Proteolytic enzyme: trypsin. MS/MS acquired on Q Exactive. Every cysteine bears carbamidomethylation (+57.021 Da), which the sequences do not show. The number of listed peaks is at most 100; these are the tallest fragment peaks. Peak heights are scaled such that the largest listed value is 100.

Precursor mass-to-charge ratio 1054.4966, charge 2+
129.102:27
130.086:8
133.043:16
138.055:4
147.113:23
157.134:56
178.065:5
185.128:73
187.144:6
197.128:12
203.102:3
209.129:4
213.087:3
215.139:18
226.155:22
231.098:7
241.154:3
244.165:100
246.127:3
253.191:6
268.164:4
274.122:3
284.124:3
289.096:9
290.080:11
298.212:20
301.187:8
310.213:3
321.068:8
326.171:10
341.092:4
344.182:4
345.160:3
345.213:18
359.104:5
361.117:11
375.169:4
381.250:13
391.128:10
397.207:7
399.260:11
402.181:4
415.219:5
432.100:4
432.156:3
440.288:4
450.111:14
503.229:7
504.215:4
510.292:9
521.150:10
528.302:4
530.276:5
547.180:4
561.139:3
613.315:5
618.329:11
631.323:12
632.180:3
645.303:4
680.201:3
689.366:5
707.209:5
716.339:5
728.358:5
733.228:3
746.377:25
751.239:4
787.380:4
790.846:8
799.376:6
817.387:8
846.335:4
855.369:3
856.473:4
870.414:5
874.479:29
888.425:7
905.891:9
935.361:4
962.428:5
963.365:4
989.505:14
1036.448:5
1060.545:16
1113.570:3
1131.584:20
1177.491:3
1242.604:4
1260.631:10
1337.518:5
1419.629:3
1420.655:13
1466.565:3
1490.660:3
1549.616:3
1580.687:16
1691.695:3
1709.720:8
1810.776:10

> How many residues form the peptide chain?
A total of 19 residues.

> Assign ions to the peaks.
147.113 → y1 +K
244.165 → y2 +P
345.213 → y3 +T
618.329 → y5 +CL
689.366 → y6 +A
874.479 → y8 +KG
989.505 → y9 +D
1060.545 → y10 +A
1131.584 → y11 +A
1260.631 → y12 +E
1420.655 → y13 +C
1580.687 → y14 +C
790.846 → y14^2
1709.720 → y15 +E
855.369 → y15^2
1810.776 → y16 +T
905.891 → y16^2
962.428 → y17^2 +L
185.128 → b2 +AI
298.212 → b3 +L
399.260 → b4 +T
528.302 → b5 +E
1419.629 → b13
1490.660 → b14 +A
129.102 → y1-H2O
130.086 → y1-NH3
226.155 → y2-H2O
440.288 → y4-H2O
856.473 → y8-H2O
1113.570 → y11-H2O
1242.604 → y12-H2O
381.250 → b4-H2O
510.292 → b5-H2O
157.134 → a2
187.144 → internal LT-CO
197.128 → internal LT-H2O
203.102 → internal TE-CO
213.087 → internal TE-H2O
215.139 → internal LT
231.098 → internal TE
246.127 → internal CL-CO
274.122 → internal CL
289.096 → internal GAC
290.080 → internal EC
321.068 → internal CC
326.171 → internal LTE-H2O
344.182 → internal LTE
345.160 → internal ACL
361.117 → internal CEA
375.169 → internal CLT
391.128 → internal TEC
402.181 → internal GACL
432.100 → internal ECC-H2O
432.156 → internal CEAA
450.111 → internal ECC
504.215 → internal LTEC
521.150 → internal CCEA
133.043 → Imm-C(cam)

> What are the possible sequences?
AILTECCEAADKGACLTPK, 0.99